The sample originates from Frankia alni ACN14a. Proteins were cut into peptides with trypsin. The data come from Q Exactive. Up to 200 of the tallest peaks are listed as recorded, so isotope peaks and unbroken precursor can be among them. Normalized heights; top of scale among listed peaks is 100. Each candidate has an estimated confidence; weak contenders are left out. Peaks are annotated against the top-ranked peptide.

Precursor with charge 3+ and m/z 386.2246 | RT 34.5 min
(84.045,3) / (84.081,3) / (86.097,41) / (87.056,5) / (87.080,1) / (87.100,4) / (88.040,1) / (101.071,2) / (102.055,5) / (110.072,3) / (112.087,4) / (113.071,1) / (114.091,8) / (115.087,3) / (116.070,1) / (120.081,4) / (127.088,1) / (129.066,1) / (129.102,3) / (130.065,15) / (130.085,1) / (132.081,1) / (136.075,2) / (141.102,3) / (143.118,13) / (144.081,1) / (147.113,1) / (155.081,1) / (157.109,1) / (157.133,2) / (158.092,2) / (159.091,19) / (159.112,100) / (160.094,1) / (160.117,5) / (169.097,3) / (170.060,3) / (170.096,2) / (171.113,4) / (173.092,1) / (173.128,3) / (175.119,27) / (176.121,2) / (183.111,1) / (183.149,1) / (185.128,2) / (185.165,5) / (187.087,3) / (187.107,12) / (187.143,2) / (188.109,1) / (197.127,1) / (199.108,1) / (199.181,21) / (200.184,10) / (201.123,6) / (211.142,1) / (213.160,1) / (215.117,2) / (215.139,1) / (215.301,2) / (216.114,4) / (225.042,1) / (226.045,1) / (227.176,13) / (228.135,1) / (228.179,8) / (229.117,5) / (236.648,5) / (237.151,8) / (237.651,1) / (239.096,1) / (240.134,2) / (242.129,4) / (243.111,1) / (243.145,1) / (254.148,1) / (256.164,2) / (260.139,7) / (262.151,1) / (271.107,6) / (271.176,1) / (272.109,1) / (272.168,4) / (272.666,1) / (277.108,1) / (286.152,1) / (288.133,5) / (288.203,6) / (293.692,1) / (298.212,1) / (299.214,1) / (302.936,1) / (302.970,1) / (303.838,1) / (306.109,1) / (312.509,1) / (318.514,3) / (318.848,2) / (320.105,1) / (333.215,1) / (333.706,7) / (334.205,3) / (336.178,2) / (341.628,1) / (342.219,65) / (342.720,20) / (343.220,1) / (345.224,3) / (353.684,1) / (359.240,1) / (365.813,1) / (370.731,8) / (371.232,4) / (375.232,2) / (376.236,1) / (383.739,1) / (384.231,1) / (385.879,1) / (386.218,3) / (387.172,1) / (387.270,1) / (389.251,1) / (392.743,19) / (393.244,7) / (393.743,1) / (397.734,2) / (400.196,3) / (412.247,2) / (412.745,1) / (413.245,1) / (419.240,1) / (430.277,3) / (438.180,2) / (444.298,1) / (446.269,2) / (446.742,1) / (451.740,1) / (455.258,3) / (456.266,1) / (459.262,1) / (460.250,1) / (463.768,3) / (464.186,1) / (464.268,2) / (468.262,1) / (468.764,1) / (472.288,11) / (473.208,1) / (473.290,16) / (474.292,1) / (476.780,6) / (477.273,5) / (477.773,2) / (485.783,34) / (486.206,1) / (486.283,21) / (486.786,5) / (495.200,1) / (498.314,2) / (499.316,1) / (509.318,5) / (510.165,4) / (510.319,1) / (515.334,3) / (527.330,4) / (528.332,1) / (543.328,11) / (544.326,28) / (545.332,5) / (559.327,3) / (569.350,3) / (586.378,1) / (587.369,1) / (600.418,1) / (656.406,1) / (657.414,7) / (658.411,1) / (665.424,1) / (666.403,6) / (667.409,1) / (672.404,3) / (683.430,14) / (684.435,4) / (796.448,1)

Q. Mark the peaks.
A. 175.119 is y1+ +R; 586.378 is y5+; 293.692 is y5++; 683.430 is y6+ +P; 342.219 is y6++; 392.743 is y7++ +T; 485.783 is y8++ +W; 187.107 is b2+ +SV; 157.109 is y1-H2O+; 158.092 is y1-NH3+; 498.314 is y4-NH3+; 569.350 is y5-NH3+; 666.403 is y6-NH3+; 333.706 is y6-NH3++; 383.739 is y7-H2O++; 384.231 is y7-NH3++; 476.780 is y8-H2O++; 477.273 is y8-NH3++; 169.097 is b2-H2O+; 159.112 is a2+; 157.133 is int(AL-CO); 171.113 is int(TP-CO); 185.128 is int(AL); 199.108 is int(TP); 240.134 is int(PAA); 256.164 is int(AAL); 260.139 is int(WT-CO); 286.152 is int(VW); 288.133 is int(WT); 509.318 is int(PAALR); 86.097 is imm(L/I); 112.087 is imm(R-NH3); 159.091 is imm(W); 87.100 is imm(L/I) isotope; 160.094 is imm(W) isotope; 160.117 is a2+ isotope; 176.121 is y1+ isotope; 188.109 is b2+ isotope; 334.205 is y6-NH3++ isotope; 342.720 is y6++ isotope; 343.220 is y6++ 2nd isotope; 393.244 is y7++ isotope; 393.743 is y7++ 2nd isotope; 477.773 is y8-NH3++ isotope; 486.283 is y8++ isotope; 486.786 is y8++ 2nd isotope; 499.316 is y4-NH3+ isotope; 510.319 is int(PAALR) isotope; 667.409 is y6-NH3+ isotope; 684.435 is y6+ isotope

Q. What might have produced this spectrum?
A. SVWTPAALRR
Probability correct: 99%

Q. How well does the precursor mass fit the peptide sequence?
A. m/z calculated: 386.2244. Resulting error: +0.6 ppm.